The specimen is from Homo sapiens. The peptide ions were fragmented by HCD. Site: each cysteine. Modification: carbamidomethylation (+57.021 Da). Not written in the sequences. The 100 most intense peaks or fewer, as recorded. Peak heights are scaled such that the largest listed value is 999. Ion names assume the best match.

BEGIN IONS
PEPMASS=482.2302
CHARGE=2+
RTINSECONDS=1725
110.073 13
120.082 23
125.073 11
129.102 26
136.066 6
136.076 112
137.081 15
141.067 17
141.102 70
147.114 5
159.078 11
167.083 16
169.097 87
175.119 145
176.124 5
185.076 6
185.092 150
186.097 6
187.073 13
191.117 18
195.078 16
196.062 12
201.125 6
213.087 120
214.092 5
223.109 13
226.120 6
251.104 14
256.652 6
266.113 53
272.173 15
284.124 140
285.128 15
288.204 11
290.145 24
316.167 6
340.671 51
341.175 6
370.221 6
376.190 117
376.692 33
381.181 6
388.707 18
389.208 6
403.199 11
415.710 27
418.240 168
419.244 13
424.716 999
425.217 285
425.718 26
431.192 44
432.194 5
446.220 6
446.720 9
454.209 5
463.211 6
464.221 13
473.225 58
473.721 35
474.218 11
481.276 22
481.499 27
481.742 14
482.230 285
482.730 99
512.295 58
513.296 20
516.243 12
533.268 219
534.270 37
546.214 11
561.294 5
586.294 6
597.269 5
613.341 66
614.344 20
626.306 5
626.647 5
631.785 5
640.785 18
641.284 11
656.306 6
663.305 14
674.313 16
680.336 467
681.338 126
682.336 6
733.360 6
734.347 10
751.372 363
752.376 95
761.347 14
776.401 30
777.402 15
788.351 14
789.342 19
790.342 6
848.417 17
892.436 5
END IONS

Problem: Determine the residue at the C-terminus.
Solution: Arginine [R].

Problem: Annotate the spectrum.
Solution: 424.716 (y7++), 680.336 (y5), 751.372 (y6), 425.217 (y7++ isotope), 482.230 (precursor++), 533.268 (y4), 418.240 (y3), 185.092 (a2), 175.119 (y1), 284.124 (b3), 681.338 (y5 isotope), 213.087 (b2), 376.190 (y6++), 482.730 (precursor++ isotope), 752.376 (y6 isotope), 169.097 (int(PA)), 141.102 (int(PA-CO)), 473.225 (precursor-H2O++), 266.113 (b3-H2O), 340.671 (y5++), 431.192 (b4), 534.270 (y4 isotope), 473.721 (precursor-NH3++), 376.692 (y6++ isotope), 415.710 (y7-H2O++), 425.718 (y7++ 2nd isotope), 290.145 (y2), 120.082 (F immonium), 789.342 (b7), 848.417 (y7), 195.078 (b2-H2O), 674.313 (b6), 285.128 (b3 isotope), 663.305 (y5-NH3), 761.347 (a7), 419.244 (y3 isotope), 516.243 (y4-NH3), 474.218 (precursor-NH3++ isotope), 403.199 (a4), 546.214 (b5), 734.347 (y6-NH3), 733.360 (y6-H2O), 341.175 (y5++ isotope), 656.306 (b6-H2O), 316.167 (int(PAF)), 682.336 (y5 2nd isotope), 186.097 (a2 isotope), 790.342 (b7 isotope), 432.194 (b4 isotope), 214.092 (b2 isotope), 176.124 (y1 isotope)

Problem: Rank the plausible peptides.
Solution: {"DPAFDKDR": 0.99}

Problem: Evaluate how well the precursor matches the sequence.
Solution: Calculated m/z 482.2302 implies an error of +0.1 ppm.